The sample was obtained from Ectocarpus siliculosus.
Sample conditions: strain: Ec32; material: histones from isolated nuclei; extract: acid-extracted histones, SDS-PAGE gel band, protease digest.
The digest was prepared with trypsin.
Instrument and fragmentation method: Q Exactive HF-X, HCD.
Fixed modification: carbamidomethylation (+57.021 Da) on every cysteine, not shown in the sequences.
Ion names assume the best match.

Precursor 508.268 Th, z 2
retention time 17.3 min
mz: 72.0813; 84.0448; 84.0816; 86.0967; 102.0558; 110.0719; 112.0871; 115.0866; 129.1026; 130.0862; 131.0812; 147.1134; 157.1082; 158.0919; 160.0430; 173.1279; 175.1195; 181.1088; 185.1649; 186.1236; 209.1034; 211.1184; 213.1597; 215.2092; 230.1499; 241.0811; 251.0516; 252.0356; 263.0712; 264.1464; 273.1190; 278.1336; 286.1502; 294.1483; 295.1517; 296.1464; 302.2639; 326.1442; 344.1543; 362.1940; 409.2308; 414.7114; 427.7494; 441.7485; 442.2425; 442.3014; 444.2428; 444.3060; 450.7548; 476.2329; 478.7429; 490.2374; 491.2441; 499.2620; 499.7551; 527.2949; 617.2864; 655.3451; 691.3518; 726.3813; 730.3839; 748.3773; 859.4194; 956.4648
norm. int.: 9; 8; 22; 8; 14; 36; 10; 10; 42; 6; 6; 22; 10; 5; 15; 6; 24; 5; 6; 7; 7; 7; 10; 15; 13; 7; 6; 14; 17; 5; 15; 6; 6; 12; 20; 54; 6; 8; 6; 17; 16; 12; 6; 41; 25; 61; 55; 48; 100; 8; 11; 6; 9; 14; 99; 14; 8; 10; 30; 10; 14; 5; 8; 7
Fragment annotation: 84.04 is Imm-E-H2O | 86.10 is Imm-L/I | 102.06 is Imm-E | 112.09 is Imm-R-NH3 | 157.11 is y1-H2O | 158.09 is y1-NH3 | 175.12 is y1 | 264.15 is b4(2+) | 286.15 is b2 | 344.15 is y3-NH3 | 499.26 is parent-H2O(2+) | 499.76 is parent-NH3(2+) | 527.29 is b4 | 655.35 is b5 | 730.38 is y6 | 859.42 is y7
Potential peptides:
1. RELQQEGR, probability 0.70